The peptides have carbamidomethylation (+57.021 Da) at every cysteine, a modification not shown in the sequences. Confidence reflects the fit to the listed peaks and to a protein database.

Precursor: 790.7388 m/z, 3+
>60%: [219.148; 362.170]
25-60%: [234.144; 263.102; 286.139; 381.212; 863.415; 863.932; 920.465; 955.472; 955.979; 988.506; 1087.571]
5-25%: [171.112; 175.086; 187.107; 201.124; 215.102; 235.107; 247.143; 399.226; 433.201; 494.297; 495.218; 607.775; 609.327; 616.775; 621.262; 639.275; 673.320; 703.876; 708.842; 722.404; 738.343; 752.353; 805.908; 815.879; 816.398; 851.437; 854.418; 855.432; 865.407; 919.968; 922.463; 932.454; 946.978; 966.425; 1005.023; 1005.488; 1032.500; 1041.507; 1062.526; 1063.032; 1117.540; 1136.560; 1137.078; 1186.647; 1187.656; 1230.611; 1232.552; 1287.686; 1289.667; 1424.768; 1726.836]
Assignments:
mz,ion
234.14,y2+
381.21,y3+
494.30,y4+
609.33,y5+
722.40,y6+
851.44,y7+
988.51,y8+
1087.57,y9+
1186.65,y10+
1287.69,y11+
1424.77,y12+
805.91,y14++
863.42,y15++
919.97,y16++
955.47,y17++
1005.02,y18++
1062.53,y19++
247.14,b2+
362.17,b3+
703.88,y12-H2O++
854.42,y15-H2O++
946.98,y17-NH3++
816.40,b15-NH3++
219.15,a2+
171.11,internal VA
187.11,internal DV-CO
201.12,internal TV
215.10,internal DV
235.11,internal FS
263.10,internal FD
286.14,internal DVA
495.22,internal HELD
920.47,y16++ iso1
955.98,y17++ iso1
1063.03,y19++ iso1
Peptide: VFDVALN[Deamidated]GEHTVVHELDIFSK, probability 99%
Chemical formula: C108H164N26O34; Precursor mass error: +1.8 ppm; Backbone bonds with an ion: 17 of 20; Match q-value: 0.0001

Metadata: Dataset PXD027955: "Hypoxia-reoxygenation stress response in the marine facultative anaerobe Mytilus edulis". The sample analysed here came from Mytilus edulis. Sample details: material: digestive gland mitochondria; extract: phosphoprotein enrichment; treatment: normoxic control. Peptides were generated by digestion with trypsin. MS/MS acquired on Q Exactive.